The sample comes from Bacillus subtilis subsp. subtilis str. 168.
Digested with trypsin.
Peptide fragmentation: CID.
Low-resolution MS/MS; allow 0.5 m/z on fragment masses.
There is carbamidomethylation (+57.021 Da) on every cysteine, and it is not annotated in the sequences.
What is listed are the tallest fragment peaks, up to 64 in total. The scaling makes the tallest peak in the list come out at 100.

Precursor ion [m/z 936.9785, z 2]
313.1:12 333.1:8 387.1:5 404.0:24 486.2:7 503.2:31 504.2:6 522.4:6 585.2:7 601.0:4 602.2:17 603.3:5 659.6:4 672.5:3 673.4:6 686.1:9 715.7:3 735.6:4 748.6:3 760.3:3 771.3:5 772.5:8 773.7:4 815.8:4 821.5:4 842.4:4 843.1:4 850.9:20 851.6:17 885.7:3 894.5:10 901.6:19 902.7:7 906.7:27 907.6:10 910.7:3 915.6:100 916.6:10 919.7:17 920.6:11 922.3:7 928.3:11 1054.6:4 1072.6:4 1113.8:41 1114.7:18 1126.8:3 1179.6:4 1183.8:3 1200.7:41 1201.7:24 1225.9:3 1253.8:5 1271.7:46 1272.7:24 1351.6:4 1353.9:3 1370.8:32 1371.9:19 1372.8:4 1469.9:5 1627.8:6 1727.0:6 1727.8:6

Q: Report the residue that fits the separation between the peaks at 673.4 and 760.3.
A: Between the peaks lies a gap of 86.9, matching serine (S), for which the residue mass is 87.0.

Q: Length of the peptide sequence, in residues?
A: 17 residues long.

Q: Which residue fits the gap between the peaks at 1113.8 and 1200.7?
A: The spacing of 86.9 matches serine (S), whose residue mass is 87.0.

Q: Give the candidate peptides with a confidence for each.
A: (carb)-ECAVVASPDEIRGSIVK
Match probability: 90%
Close rivals: none in contention

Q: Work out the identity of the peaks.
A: b2 = 333.1, b3 = 404.0, b4 or y5 = 503.2, y11 2+ = 601.0, b5 = 602.2, b5 iso1 = 603.3, y6 = 659.6, b6 = 673.4, y13 2+ or b12 2+ = 686.1, y14 2+ = 735.6, b7 = 760.3, y7 = 772.5, y7 iso1 = 773.7, y16 2+ = 850.9, y8 = 901.6, y8 iso1 = 902.7, p-H2O 2+ = 928.3, y10 = 1113.8, y10 iso1 = 1114.7, y11-NH3 = 1183.8, y11 = 1200.7, y11 iso1 = 1201.7, y12-H2O = 1253.8, y12 = 1271.7, y12 iso1 = 1272.7, y13 = 1370.8, y13 iso1 = 1371.9, y14 = 1469.9, b15 = 1627.8, b16 = 1727.0, b16 iso1 = 1727.8

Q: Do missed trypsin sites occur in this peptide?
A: Missed cleavage count: 1; located after R12.

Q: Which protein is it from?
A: Uncharacterized acyl--CoA ligase YtcI (ytcI, C0SPB0), residues 445 to 461.

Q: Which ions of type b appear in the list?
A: b2, b3, b5, b6, b7, b15 and b16.

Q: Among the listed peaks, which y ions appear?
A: y6, y7, y8, y10, y11, y12, y13, y14 and y16.